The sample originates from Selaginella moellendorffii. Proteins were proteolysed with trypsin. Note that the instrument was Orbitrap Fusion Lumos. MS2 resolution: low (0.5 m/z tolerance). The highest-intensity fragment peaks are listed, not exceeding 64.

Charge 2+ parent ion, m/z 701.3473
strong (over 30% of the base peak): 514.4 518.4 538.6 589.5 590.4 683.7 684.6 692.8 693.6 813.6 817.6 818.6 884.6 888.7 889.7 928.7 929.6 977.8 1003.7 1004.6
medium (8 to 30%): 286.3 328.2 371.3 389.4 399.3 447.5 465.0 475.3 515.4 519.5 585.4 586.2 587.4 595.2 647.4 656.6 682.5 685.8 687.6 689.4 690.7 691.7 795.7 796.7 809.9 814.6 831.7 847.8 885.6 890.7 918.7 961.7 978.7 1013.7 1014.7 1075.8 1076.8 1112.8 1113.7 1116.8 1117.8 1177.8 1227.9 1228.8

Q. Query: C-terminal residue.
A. Arginine, symbol R.

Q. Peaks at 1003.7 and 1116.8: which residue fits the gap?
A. The two peaks differ by 113.1; this matches leucine or isoleucine (L/I), residue mass 113.1.

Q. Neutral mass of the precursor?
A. Evaluating 2 × (m/z − 1.00728) gives 1400.680 Da.

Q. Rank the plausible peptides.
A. LGDLDADLAEVDR
Confidence: almost certain

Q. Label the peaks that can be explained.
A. [(286.3, "b3"), (371.3, "a4 or y3-H2O"), (389.4, "y3"), (399.3, "b4"), (514.4, "b5"), (515.4, "b5 iso1"), (518.4, "y4"), (519.5, "y4 iso1"), (585.4, "b6"), (586.2, "b6 iso1"), (589.5, "y5"), (590.4, "y5 iso1"), (682.5, "b7-H2O"), (692.8, "prec-H2O++"), (813.6, "b8"), (817.6, "y7"), (818.6, "y7 iso1"), (884.6, "b9"), (885.6, "b9 iso1"), (888.7, "y8"), (889.7, "y8 iso1"), (1003.7, "y9"), (1004.6, "y9 iso1"), (1013.7, "b10"), (1014.7, "b10 iso1"), (1112.8, "b11"), (1113.7, "b11 iso1"), (1116.8, "y10"), (1227.9, "b12")]

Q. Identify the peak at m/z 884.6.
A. For m/z 884.6, the assignment is b9: the first 9 residues (LGDLDADLA), charge 1+.